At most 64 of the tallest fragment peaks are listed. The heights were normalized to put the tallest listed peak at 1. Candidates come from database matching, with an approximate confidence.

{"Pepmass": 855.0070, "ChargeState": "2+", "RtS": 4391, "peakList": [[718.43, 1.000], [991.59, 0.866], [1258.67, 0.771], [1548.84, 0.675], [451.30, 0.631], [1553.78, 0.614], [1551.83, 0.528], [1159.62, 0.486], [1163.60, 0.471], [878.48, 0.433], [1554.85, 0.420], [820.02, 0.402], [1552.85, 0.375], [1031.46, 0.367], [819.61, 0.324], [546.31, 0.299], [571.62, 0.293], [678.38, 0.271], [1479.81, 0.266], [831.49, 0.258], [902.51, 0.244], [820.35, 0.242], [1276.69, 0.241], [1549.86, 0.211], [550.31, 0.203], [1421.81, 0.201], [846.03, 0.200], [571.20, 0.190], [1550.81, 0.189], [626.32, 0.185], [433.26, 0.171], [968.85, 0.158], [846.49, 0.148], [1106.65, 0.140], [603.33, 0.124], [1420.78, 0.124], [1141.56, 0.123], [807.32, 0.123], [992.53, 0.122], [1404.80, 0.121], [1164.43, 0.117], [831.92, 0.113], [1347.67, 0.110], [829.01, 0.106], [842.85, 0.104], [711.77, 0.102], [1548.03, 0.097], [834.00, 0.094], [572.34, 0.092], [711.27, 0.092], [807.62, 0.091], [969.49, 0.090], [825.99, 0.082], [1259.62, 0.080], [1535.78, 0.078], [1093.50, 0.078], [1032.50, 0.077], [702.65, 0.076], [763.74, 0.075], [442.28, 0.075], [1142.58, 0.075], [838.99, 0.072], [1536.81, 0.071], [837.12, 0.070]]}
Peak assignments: y1 at 451.30 | y2 at 550.31 | y3 at 678.38 | y4 at 807.32 | y5 at 878.48 | y6 at 991.59 | y7 at 1106.65 | y8 at 1163.60 | y9 at 1276.69 | y10 at 1347.67 | b2 at 433.26 | b3 at 546.31 | b4 at 603.33 | b5 at 718.43 | b6 at 831.49 | b7 at 902.51 | b8 at 1031.46 | b9 at 1159.62 | b10 at 1258.67 | b9-H2O at 1141.56 | prec-H2O++ at 846.03 | y6 isotope at 992.53 | b8 isotope at 1032.50 | y8 isotope at 1164.43
Ranked matches:
1. [+304.2071]-GALGDIAEQVK[+304.2071]	near certain, 99%
Mass error: -1.3 ppm
Intensity explained: 51%
Cleavages seen: 10 of 10
Protein match: Cobalt-precorrin-4 C11-methyltransferase (KY5_6087c, A0A291QI35)
Organism: Streptomyces formicae
Order not shown by the fragments: none

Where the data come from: Organism of origin: Streptomyces formicae. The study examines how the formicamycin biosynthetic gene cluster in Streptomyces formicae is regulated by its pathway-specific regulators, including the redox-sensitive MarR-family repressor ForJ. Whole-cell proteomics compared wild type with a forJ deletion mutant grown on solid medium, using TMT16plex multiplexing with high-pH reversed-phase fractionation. Experimental condition: material: whole-cell biomass; medium: SFM agar; time: 5 days growth. The peptides come from proteins digested with trypsin. Fragmentation by CID; spectra measured on Orbitrap Eclipse. The fragment scans are low resolution (about ±0.5 m/z).